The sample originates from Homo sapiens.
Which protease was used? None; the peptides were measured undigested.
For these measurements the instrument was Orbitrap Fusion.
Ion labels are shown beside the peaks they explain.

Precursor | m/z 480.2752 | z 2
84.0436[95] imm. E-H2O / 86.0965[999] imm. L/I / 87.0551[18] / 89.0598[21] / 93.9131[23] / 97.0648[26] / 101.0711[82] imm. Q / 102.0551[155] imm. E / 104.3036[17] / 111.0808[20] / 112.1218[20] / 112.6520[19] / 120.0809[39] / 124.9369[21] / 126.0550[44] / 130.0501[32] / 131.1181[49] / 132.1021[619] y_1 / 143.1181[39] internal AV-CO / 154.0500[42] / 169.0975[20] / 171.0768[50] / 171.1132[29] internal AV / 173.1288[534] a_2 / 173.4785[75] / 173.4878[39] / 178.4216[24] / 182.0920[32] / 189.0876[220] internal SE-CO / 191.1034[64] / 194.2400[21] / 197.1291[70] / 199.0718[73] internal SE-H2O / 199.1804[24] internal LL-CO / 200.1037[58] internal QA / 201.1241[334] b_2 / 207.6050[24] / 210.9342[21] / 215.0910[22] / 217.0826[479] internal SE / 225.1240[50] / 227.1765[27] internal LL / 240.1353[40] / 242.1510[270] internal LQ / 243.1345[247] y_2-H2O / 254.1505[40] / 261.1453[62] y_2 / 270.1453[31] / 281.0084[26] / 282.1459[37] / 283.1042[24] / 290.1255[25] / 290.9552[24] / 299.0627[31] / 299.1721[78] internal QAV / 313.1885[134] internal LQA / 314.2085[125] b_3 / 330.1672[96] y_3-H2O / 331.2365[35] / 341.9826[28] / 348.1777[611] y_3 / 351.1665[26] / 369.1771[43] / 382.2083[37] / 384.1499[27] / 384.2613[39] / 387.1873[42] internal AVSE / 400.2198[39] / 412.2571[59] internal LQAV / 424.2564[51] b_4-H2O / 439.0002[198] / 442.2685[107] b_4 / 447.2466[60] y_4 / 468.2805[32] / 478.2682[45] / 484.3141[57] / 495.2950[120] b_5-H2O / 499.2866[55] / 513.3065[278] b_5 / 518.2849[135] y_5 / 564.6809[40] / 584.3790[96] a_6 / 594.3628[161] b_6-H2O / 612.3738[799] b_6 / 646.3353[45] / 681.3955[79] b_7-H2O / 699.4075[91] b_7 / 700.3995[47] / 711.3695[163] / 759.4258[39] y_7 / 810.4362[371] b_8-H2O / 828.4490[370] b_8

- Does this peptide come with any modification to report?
  Nope.

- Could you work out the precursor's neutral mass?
  M = (m/z − 1.00728) × 2 = 958.536 Da.

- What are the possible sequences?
  SLLQAVSEL [99%]

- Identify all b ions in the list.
  b2, b3, b4, b5, b6, b7 and b8.

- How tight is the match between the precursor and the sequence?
  With a calculated m/z of 480.2740, the error comes to +2.4 ppm.

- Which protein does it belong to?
  E3 ubiquitin-protein ligase RNF187 (RNF187, Q5TA31), residues 213 to 221.